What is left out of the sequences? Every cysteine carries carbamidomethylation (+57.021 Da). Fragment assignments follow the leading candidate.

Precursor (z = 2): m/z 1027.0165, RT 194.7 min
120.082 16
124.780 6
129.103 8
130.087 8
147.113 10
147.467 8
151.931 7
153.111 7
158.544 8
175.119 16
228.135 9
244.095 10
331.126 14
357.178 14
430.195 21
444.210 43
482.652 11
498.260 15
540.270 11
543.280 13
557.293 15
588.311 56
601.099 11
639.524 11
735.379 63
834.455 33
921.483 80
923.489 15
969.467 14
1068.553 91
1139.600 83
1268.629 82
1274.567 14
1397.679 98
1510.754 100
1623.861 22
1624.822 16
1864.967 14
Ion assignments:
ion	m/z
imm. F	120.082
y1	175.119
internal QV	228.135
internal NE	244.095
internal SNE	331.126
internal NEL	357.178
b4	430.195
internal SNEL	444.210
b5	543.280
y5	588.311
y6	735.379
y7	834.455
y8	921.483
y9	1068.553
y10	1139.600
y11	1268.629
y12	1397.679
y13	1510.754
y14	1623.861
Candidate sequences:
  VSNELLEEAFSVFGQVER - 0.99
Modified residues: none
Elemental formula: C91H141N23O31
Mass error: +1.0 ppm
Bond coverage: 11 of 17
Residues the ladder does not order: V1-E4, G14-E17

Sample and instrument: In terms of species, the sample is from Homo sapiens. Sample conditions: run type: fraction series; strain: HEK293; material: cells; dose: 250 µg peptide; fraction: 01. Frag. method: HCD.